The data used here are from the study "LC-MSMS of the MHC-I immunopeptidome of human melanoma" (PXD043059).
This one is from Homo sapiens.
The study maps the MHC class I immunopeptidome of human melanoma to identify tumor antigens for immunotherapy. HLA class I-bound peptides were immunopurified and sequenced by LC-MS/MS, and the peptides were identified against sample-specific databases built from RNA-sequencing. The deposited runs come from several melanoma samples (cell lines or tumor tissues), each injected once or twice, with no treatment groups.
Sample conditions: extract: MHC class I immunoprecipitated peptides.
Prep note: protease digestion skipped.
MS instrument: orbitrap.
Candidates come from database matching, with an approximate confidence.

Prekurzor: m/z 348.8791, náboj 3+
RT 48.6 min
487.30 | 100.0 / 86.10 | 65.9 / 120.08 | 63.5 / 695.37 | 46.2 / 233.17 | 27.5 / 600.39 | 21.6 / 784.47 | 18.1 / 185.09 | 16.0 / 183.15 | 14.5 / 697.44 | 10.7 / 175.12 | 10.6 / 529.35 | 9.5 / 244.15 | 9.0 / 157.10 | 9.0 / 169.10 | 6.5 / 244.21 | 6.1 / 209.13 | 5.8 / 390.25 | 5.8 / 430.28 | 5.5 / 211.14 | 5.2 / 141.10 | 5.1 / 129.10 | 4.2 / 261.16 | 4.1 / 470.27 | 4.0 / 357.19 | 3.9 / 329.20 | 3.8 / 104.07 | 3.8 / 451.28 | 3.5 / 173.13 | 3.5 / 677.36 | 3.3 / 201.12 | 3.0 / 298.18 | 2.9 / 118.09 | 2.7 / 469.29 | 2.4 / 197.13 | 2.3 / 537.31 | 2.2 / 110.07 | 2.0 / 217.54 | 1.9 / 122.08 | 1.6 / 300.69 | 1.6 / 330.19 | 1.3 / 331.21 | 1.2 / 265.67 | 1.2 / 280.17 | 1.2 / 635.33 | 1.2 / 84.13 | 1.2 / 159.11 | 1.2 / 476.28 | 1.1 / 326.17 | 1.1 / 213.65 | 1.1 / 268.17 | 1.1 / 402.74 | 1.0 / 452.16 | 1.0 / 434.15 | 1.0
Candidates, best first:
1. FISPIPSKR 0.99
Modifications: none | Molecular formula: C49H81N13O12 | Monoisotopic mass: 1043.6128 Da | Bond coverage: 6 of 8 | From protein: Transcription factor 20 (TCF20, Q9UGU0) | Residues: 1260-1268 | Species: Homo sapiens | Observed mass: 1043.615 Da
Fragment annotation:
- 175.12: y(1)
- 390.25: y(3)
- 487.30: y(4)
- 244.15: y(4)(2+)
- 600.39: y(5)
- 300.69: y(5)(2+)
- 697.44: y(6)
- 784.47: y(7)
- 261.16: b(2)
- 469.29: y(4)-H2O
- 470.27: y(4)-NH3
- 233.17: a(2)
- 157.10: int SP-CO
- 173.13: int IS-CO
- 183.15: int PI-CO
- 185.09: int SP
- 201.12: int IS
- 211.14: int PI
- 280.17: int ISP-H2O
- 298.18: int ISP
- 86.10: L/I immonium
- 120.08: F immonium